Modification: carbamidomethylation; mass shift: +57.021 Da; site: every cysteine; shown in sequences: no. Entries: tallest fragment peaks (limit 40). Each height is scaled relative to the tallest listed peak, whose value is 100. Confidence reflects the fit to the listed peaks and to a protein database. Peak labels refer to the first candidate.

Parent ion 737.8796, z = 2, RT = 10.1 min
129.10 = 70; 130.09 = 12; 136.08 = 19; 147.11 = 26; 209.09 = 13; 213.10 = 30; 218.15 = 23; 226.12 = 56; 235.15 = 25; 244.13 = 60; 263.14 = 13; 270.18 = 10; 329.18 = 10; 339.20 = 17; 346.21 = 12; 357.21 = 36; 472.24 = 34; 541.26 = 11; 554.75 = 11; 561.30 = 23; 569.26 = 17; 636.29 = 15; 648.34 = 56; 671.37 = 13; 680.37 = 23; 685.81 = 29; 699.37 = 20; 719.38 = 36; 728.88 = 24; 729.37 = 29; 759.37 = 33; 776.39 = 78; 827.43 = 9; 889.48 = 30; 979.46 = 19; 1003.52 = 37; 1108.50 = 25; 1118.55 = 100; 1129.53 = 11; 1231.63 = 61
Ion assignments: 147.11 = y1; 218.15 = y2; 346.21 = y3; 561.30 = y5; 648.34 = y6; 776.39 = y7; 889.48 = y8; 1003.52 = y9; 1118.55 = y10; 1231.63 = y11; 680.37 = y12^2; 244.13 = b2; 357.21 = b3; 472.24 = b4; 699.37 = b6; 827.43 = b7; 129.10 = y1-18; 130.09 = y1-17; 329.18 = y3-17; 759.37 = y7-17; 226.12 = b2-18; 339.20 = b3-18; 569.26 = b5-17; 671.37 = a6; 728.88 = prec-18^2; 729.37 = prec-17^2
Sequence: DKIDNIQSSQQAK
Confidence: 0.99
PTMs: none
Calculated monoisotopic mass: 1473.7423 Da
Error: +1.6 ppm
Matched intensity: 77%
Cleavages seen: 11 of 12
From protein: Myxovirus (Influenza virus) resistance G isoform X1 (mxg, A0A8M3APM4)
Species: Danio rerio
Precursor neutral mass: 1473.745 Da
Order not shown by the fragments: S9-Q10

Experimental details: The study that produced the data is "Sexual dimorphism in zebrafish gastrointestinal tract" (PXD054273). The sample was sourced from Danio rerio. Experimental condition: material: gastrointestinal tract. Protease: trypsin. For these measurements the instrument was Q Exactive HF and fragmentation was done by HCD.